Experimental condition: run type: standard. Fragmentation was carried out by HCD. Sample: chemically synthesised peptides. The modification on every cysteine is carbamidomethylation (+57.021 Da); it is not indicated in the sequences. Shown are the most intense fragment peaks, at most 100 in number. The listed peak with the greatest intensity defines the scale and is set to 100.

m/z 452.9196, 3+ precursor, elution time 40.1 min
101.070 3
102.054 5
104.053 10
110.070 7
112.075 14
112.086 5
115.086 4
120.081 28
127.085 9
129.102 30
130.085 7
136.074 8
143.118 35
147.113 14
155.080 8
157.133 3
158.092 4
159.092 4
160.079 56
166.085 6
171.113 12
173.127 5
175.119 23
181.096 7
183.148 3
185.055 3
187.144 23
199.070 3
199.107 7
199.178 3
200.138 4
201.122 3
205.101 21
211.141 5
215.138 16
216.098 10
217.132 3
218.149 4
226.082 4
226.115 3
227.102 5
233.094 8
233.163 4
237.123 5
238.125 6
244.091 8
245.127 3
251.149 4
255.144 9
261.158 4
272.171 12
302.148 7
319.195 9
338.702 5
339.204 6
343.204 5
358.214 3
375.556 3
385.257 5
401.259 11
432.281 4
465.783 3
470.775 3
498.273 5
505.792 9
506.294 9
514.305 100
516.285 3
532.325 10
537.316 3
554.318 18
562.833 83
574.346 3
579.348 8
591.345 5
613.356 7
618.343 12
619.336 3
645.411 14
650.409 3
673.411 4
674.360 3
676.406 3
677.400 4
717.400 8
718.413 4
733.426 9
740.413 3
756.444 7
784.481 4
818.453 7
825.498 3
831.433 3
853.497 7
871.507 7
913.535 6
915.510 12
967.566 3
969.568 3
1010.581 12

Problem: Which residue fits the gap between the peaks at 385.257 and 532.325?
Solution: Gap of 147.068 observed, consistent with residue mass 147.068 for phenylalanine (F).

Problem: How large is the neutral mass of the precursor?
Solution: From (m/z − 1.00728) × 3 we get 1355.737 Da.

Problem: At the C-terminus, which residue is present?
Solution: Arginine, written R.

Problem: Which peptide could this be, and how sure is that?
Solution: MTPPERLFLPR (confidence 0.99)

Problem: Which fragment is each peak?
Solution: 102.054 = Imm-E, 104.053 = Imm-M, 112.086 = Imm-R-NH3, 120.081 = Imm-F, 158.092 = y1-NH3, 171.113 = TP-CO internal, 175.119 = y1, 181.096 = TP-H2O internal, 199.107 = TP internal, 205.101 = a2, 227.102 = PE internal, 233.094 = b2, 233.163 = LF-CO internal, 255.144 = y2-NH3, 261.158 = LF internal, 272.171 = y2, 343.204 = y8+++, 358.214 = FLP internal, 375.556 = y9+++, 385.257 = y3, 401.259 = y6++, 465.783 = y7++, 505.792 = y8-NH3++, 506.294 = y8-NH3++ iso1, 514.305 = y8++, 532.325 = y4, 554.318 = y9-NH3++, 562.833 = y9++, 613.356 = y10++, 645.411 = y5, 740.413 = PPERLF internal, 756.444 = PERLFL internal, 784.481 = y6-NH3, 913.535 = y7-NH3, 1010.581 = y8-NH3